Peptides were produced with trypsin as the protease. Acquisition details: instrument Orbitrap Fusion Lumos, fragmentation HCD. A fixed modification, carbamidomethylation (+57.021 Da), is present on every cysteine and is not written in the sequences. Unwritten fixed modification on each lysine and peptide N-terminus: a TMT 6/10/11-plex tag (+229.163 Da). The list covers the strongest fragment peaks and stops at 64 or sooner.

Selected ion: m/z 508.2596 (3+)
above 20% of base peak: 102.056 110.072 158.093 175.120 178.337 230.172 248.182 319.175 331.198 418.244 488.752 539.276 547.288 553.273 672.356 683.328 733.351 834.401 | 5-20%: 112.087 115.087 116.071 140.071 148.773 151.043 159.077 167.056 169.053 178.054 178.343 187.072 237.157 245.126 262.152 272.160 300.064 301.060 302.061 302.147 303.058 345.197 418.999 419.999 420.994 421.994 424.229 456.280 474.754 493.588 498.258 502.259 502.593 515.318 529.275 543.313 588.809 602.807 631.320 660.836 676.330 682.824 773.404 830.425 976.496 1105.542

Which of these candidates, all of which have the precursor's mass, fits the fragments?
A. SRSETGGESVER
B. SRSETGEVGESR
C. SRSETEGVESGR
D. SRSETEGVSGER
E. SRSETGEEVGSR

Option: E; peptide: SRSETGEEVGSR.

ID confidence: 99%
Annotation:
imm E: 102.056
imm R-NH3: 112.087
y1-NH3: 158.093
int. TG: 159.077
y1: 175.120
int. GE: 187.072
tag ion: 230.172
b2^2: 237.157
y2-NH3: 245.126
y2: 262.152
b3-NH3^2: 272.160
y3-NH3: 302.147
y3: 319.175
b4^2: 345.197
y4: 418.244
b6^2: 424.229
b2-NH3: 456.280
b7^2: 488.752
parent-H2O^3: 502.259
parent-NH3^3: 502.593
y5-H2O: 529.275
b3-NH3: 543.313
y5: 547.288
b8^2: 553.273
b9^2: 602.807
b10^2: 631.320
b4-NH3: 672.356
y6: 676.330
y7: 733.351
b5-NH3: 773.404
b6-NH3: 830.425
y8: 834.401
b7: 976.496
b8: 1105.542